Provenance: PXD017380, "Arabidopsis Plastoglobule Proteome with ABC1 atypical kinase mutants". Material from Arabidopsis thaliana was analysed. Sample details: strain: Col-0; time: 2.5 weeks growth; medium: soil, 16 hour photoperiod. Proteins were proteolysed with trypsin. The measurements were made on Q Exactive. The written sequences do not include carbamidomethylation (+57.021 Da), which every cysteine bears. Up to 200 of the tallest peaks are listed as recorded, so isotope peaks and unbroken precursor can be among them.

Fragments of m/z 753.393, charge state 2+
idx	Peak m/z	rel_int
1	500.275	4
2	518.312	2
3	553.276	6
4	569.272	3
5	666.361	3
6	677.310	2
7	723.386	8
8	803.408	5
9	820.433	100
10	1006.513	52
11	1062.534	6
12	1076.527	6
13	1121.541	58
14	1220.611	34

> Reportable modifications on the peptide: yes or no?
None to report.

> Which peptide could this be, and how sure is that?
1) ATIVDWPGLGYSAR | 99%

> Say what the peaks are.
mz,ion
500.275,b5
553.276,y5
666.361,y6
723.386,y7
803.408,y8-NH3
820.433,y8
1006.513,y9
1121.541,y10
1220.611,y11

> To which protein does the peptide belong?
(thale cress) hypothetical protein (AT9943_LOCUS5496, A0A7G2E7B3), residues 793 to 806 (not unique: other genes encoding it, 3).

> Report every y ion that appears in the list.
y5, y6, y7, y8, y9, y10 and y11.

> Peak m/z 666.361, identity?
That's y6 at m/z 666.361, in other words the last 6 residues (LGYSAR), charge 1+.